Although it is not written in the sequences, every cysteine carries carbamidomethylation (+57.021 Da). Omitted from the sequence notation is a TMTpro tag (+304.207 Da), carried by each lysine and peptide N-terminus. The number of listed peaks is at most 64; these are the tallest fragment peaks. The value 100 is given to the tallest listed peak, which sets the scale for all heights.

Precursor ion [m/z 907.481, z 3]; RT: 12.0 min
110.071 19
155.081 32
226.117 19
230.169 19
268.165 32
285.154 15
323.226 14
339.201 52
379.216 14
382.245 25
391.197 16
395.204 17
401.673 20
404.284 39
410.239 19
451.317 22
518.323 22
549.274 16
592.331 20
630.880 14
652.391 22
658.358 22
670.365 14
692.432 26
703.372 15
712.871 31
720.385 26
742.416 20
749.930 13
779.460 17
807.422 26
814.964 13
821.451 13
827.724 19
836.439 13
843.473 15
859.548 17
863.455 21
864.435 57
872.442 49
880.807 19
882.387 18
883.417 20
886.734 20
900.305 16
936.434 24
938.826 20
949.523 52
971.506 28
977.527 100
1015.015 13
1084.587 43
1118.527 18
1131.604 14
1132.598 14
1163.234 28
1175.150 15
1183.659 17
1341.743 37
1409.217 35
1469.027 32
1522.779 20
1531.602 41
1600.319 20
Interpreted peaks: y(8) 936.434; y(13)^2 703.372; b(1) +V 404.284; b(2) +N 518.323; b(4) +SD 720.385; b(5) +S 807.422; b(6) +G 864.435; b(7) +I 977.527; b(9) +PG 1131.604; y(8)-64 872.442; y(9)-64 971.506; y(10)-64 1084.587; y(11)-64 1183.659; y(17)-18^2 863.455; a(7) 949.523; internal GIP 268.165; internal PGLA 339.201; internal PGLAA 410.239; imm. H 110.071; b(9) M+1 1132.598
Proposed peptide: VNSDSGIPGLAASVLVVSHGAYM(+15.99)R
Reliability: probable, 90%
Modifications: oxidation on M23
Calculated mass: 2719.4288 Da
Cleavages seen: 9 of 23
Protein: Fructose-2,6-bisphosphatase TIGAR (TIGAR, Q9NQ88)
Organism: Homo sapiens
Precursor neutral mass: 2719.421 Da
Order not shown by the fragments: S3-D4, P8-G9, L10-A11, A12-V16, V17-R24

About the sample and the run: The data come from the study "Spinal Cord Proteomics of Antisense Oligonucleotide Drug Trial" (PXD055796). Taxon: Homo sapiens. Protease for the digest: trypsin. The peptide ions were fragmented by HCD; the mass spectrometer was Orbitrap Astral.